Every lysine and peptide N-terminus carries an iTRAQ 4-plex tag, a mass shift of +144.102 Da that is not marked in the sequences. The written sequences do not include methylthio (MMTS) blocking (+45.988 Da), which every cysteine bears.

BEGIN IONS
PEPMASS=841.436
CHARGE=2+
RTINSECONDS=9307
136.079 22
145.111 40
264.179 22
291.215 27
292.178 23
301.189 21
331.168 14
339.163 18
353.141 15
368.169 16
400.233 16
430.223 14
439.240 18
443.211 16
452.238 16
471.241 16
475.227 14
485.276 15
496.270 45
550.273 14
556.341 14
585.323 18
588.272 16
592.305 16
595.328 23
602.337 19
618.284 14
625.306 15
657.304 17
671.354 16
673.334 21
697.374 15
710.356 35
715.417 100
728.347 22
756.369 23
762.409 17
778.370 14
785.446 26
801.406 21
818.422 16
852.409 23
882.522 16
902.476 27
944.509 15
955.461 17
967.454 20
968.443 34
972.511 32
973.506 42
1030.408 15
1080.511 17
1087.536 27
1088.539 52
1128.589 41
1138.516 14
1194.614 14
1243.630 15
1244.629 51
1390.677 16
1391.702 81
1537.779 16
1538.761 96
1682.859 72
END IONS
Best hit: FFGVDAADLLWQR
ID confidence: 0.99
Alternative assignments: none found
Mods: only the fixed ones
Elemental formula: C77[13C]3H116N19[15N]O20
Explained intensity: 25%
Bond coverage: 7 of 12
Order not shown by the fragments: A6-D8, L10-R13
Assigned peaks:
mz,ion
264.179,a(1)
292.178,b(1)
439.240,b(2)
471.241,y(3)-H2O
496.270,b(3)
595.328,b(4)
602.337,y(4)
710.356,b(5)
715.417,y(5)
967.454,b(8)
972.511,y(8)
1087.536,y(9)
1243.630,y(11)
1390.677,y(12)

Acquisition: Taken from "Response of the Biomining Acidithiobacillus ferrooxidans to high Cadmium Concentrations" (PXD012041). The sample material stems from Acidithiobacillus ferrooxidans ATCC 53993. Experimental condition: strain: ATCC 53993; material: cells; itraq mix: control (114), adapted to 100 mM CdSO4 (115), 60 min shock in 75 mM CdSO4 (116). Proteins were digested with trypsin. The spectra were recorded on TripleTOF 5600.